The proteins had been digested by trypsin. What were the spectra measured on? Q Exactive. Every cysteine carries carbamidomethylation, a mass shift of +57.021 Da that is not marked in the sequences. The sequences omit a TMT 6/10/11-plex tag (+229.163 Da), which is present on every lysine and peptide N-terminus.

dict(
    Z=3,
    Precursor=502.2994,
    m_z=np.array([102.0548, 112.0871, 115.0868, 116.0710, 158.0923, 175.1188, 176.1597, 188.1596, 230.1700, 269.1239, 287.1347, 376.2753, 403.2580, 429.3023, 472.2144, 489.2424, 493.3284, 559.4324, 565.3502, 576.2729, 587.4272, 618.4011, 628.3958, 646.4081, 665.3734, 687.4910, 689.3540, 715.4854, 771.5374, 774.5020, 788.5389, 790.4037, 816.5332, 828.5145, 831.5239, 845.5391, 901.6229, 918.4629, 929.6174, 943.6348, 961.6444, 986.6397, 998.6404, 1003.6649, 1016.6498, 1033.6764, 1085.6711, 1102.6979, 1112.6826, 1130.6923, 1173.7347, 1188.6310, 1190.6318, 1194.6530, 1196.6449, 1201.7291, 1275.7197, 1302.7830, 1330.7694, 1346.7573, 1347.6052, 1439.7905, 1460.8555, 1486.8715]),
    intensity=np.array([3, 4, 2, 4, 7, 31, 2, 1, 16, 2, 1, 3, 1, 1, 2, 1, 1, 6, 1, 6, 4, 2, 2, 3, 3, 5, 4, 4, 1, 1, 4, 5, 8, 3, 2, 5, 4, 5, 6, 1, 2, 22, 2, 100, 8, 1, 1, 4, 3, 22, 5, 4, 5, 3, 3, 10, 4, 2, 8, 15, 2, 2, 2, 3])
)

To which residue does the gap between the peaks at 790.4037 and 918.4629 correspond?
They sit 128.0592 apart, and that matches glutamine (Q) (residue mass 128.0586).

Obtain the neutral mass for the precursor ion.
1503.876 Da, calculated as (m/z − 1.00728) × 3.

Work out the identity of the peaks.
175.1188 y1 +R | 489.2424 y4 +NAE | 576.2729 y5 +S | 689.3540 y6 +L | 790.4037 y7 +T | 918.4629 y8 +Q | 587.4272 b1 +K | 715.4854 b2 +Q | 816.5332 b3 +T | 929.6174 b4 +L | 1016.6498 b5 +S | 1130.6923 b6 +N | 1201.7291 b7 +A | 1330.7694 b8 +E | 158.0923 y1-NH3 | 287.1347 y2-NH3 | 472.2144 y4-NH3 | 998.6404 b5-H2O | 1112.6826 b6-H2O | 559.4324 a1 | 687.4910 a2 | 788.5389 a3 | 901.6229 a4 | 1102.6979 a6 | 1173.7347 a7 | 1302.7830 a8 | 102.0548 Imm-E | 112.0871 Imm-R-NH3 | 230.1700 intact tag

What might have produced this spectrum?
KQTLSNAER
Confidence in the match: very high, 99%
Close rivals: n/a

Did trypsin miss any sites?
1 found, after K1.